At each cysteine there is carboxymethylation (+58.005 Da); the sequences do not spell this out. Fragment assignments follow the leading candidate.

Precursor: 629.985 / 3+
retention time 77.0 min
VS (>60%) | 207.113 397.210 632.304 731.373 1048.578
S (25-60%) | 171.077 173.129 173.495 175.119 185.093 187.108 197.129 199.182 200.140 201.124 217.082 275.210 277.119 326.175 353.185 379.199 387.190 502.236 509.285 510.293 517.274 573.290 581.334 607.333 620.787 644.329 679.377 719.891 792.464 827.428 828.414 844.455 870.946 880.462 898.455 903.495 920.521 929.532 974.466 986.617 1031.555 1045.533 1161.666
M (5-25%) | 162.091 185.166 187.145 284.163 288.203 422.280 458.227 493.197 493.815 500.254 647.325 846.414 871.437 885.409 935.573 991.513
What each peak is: 275.210: y2+; 422.280: y3+; 679.377: y5+; 792.464: y6+; 920.521: y7+; 1048.578: y8+; 1161.666: y9+; 581.334: y9++; 827.428: y13++; 870.946: y14++; 871.437: b14++; 903.495: y7-NH3+; 1031.555: y8-NH3+; 207.113: a2+; 493.197: int(SEFE)
Best hit: FSSEFELQQLEQFKK
Confidence: 99%
PTMs: none | Explained intensity: 27% | Cleavages seen: 10 of 14 | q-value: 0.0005 | Measured neutral mass: 1886.933 Da | Order not fixed by the main ion series: S3-E6, E11-Q12

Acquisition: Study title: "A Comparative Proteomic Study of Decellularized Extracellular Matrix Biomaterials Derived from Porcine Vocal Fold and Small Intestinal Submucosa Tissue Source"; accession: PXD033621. The sample originates from Sus scrofa. Recorded for this sample: material: vocal fold; treatment: decellularized. Digest: trypsin. Acquisition instrument: Orbitrap Fusion.